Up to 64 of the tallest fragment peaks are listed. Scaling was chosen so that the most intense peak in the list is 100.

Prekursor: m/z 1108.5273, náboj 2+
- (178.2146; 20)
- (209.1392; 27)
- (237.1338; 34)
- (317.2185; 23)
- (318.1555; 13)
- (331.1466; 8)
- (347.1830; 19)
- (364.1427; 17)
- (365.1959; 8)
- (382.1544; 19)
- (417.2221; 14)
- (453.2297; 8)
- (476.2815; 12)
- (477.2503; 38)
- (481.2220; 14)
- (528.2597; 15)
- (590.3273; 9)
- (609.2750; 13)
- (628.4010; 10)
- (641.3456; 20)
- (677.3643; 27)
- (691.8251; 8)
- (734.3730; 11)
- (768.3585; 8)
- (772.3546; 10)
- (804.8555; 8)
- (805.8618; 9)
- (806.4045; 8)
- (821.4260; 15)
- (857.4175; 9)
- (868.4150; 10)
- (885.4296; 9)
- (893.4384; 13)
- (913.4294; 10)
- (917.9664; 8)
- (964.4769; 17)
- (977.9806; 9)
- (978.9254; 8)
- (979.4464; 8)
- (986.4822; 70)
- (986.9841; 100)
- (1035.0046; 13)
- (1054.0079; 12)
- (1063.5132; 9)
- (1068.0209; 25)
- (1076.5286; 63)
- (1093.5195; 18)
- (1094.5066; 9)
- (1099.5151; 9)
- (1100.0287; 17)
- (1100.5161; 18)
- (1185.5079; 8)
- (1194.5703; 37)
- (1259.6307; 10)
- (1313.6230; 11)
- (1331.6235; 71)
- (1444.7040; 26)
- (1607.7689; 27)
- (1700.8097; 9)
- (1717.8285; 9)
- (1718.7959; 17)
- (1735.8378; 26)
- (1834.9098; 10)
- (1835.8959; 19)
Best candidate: M[Oxidation]PHVQYIHTEASESLC[Carbamidomethyl]GLK
Estimated confidence: firm, 99%
Modifications: oxidation on M1 and carbamidomethylation on C16 | Molecular formula: C95H150N26O31S2 | Theoretical neutral mass: 2215.0402 Da | Backbone bonds with an ion: 17 of 18 | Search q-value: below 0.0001 | Precursor neutral mass: 2215.040 Da | Residues whose order the peaks leave open: L18-K19
Peak identities: 209.1392 = internal HV-CO, 237.1338 = internal HV, 317.2185 = y3, 318.1555 = b3-CH4SO, 364.1427 = b3-H2O, 365.1959 = internal HVQ, 382.1544 = b3, 417.2221 = b4-CH4SO, 453.2297 = a4, 477.2503 = y4, 481.2220 = b4, 528.2597 = internal HVQY, 590.3273 = y5, 609.2750 = b5, 677.3643 = y6, 772.3546 = b6, 804.8555 = b14-H2O^2+, 806.4045 = y7, 821.4260 = b7-CH4SO, 868.4150 = y15^2+, 885.4296 = b7, 893.4384 = y8, 917.9664 = y16^2+, 964.4769 = y9, 977.9806 = y17-NH3^2+, 978.9254 = b17^2+, 986.4822 = y17^2+, 986.9841 = y17^2+ 13C, 1035.0046 = y18^2+, 1076.5286 = precursor-CH4SO^2+, 1093.5195 = y10, 1099.5151 = precursor-H2O^2+, 1100.0287 = precursor-NH3^2+, 1194.5703 = y11, 1313.6230 = y12-H2O, 1331.6235 = y12, 1444.7040 = y13, 1607.7689 = y14, 1717.8285 = y15-H2O, 1718.7959 = y15-NH3, 1735.8378 = y15, 1834.9098 = y16

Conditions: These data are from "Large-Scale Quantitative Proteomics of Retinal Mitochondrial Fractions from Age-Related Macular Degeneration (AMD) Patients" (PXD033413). This sample is of Homo sapiens origin. Recorded for this sample: material: retinal pigment epithelium, organelle-enriched fraction; clinical group: no AMD (Minnesota Grading System stage 1). Digest: trypsin. The instrument was Orbitrap Fusion Lumos.